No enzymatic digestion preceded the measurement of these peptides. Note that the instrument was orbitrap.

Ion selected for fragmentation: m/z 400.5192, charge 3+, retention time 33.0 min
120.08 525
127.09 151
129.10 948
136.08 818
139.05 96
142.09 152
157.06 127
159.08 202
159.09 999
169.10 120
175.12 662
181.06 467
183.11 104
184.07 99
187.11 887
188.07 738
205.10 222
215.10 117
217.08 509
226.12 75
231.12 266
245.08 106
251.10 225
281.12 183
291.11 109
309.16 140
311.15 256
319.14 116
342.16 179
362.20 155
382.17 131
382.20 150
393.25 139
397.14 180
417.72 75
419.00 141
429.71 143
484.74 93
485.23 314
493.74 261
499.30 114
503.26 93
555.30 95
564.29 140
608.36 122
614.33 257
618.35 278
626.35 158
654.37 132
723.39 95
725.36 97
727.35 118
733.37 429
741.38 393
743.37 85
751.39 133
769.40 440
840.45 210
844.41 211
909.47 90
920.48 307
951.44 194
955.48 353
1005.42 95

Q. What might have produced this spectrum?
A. DEDVDRKHW
Conf.: very high

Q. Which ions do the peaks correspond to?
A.
159.09 → Imm-W
217.08 → a2
741.38 → y5
955.48 → y7
205.10 → y1
840.45 → y6
342.16 → y2
626.35 → y4
245.08 → b2